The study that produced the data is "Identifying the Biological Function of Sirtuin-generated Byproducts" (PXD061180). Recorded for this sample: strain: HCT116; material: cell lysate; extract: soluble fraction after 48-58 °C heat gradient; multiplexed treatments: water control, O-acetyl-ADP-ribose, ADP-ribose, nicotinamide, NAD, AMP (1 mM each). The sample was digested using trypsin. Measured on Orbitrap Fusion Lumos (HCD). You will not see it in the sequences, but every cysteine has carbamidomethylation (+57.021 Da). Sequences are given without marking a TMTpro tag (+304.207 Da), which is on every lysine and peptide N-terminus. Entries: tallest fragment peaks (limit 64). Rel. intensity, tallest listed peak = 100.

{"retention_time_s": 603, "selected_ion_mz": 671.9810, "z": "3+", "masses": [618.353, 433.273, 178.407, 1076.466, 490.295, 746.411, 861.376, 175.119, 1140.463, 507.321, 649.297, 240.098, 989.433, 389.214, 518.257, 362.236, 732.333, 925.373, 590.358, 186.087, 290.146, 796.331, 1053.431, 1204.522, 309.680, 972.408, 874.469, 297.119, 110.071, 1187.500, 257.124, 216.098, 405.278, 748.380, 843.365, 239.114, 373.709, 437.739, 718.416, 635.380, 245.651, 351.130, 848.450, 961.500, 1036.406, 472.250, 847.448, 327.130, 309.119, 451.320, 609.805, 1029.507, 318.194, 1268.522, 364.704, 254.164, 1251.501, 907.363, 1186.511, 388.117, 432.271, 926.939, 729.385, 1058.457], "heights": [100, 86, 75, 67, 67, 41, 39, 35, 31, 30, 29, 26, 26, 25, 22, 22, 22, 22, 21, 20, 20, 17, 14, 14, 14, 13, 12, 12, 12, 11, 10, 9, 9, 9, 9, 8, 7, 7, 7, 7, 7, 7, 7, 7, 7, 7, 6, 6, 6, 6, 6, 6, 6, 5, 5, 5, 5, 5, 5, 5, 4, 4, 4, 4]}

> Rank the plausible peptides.
GAGQQQSQEM[+15.9949]MEVDR (confidence 0.95)

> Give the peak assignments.
* 175.119 = y1
* 186.087 = int. GQ
* 216.098 = int. QS
* 257.124 = int. QQ
* 290.146 = y2
* 362.236 = b1
* 389.214 = y3
* 405.278 = a2
* 433.273 = b2
* 490.295 = b3
* 518.257 = y4
* 590.358 = a4
* 618.353 = b4
* 649.297 = y5
* 718.416 = a5
* 729.385 = b5-NH3
* 732.333 = y6-CH4SO
* 746.411 = b5
* 796.331 = y6
* 861.376 = y7-CH4SO
* 874.469 = b6
* 907.363 = y7-H2O
* 925.373 = y7
* 961.500 = b7
* 989.433 = y8-CH4SO
* 1036.406 = y8-NH3
* 1053.431 = y8
* 1076.466 = y9-CH4SO
* 1140.463 = y9
* 1204.522 = y10-CH4SO
* 1251.501 = y10-NH3
* 1268.522 = y10

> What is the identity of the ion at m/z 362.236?
The peak at m/z 362.236 is b1: the first residue (G), charge 1+.

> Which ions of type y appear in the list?
y1, y2, y3, y4, y5, y6, y7, y8, y9 and y10.